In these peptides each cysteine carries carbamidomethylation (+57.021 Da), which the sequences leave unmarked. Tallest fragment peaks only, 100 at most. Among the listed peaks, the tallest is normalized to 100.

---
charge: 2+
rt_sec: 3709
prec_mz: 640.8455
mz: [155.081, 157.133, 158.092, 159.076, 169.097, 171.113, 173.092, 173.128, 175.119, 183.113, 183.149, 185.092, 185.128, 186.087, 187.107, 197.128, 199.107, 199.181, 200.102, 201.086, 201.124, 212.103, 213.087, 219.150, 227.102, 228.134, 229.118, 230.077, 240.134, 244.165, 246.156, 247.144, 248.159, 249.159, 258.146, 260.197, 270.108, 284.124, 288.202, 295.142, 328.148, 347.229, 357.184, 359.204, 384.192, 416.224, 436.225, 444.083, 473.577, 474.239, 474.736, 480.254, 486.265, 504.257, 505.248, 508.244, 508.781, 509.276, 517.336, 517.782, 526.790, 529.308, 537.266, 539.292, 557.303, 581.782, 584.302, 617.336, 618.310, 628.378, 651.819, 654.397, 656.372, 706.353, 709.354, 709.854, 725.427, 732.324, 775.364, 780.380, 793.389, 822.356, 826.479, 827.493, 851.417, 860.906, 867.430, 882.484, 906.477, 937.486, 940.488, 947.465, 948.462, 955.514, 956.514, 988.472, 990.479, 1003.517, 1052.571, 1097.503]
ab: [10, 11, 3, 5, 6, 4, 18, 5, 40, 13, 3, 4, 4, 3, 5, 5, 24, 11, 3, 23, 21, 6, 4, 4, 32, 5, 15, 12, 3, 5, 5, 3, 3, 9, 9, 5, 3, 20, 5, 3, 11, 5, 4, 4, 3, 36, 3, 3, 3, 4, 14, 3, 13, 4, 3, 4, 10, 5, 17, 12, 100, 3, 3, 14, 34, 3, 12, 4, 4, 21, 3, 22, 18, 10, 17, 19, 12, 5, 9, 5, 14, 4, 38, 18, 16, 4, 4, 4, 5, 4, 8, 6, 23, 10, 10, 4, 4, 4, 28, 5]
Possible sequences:
1. LDPETAHGLSIK	confident
Modifications: none
Calculated monoisotopic mass: 1279.6772 Da
Precursor error: -0.6 ppm
Protein match: Dihydroorotate dehydrogenase (quinone) (pyrD, Q5LPE1)
Location: 13-24
Residues the ladder does not order: G8-L9, I11-K12
Ions assigned: [(201.124, "a2"), (229.118, "b2"), (240.134, "int(GLS-H2O)"), (258.146, "int(GLS)"), (260.197, "y2"), (328.148, "int(PET)"), (347.229, "y3"), (517.336, "y5"), (517.782, "y10-H2O²⁺"), (526.790, "y10²⁺"), (584.302, "y11²⁺"), (654.397, "y6"), (725.427, "y7"), (826.479, "y8"), (955.514, "y9"), (956.514, "y9+i"), (1052.571, "y10")]

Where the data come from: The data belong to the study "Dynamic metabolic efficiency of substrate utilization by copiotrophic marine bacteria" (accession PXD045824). Organisms in this study: Alteromonas macleodii and Ruegeria pomeroyi DSS-3. Sample details: strain: DSS-3; material: cells; medium: acetate. Peptides were produced with trypsin as the protease. Mass spectrometer: Orbitrap Fusion.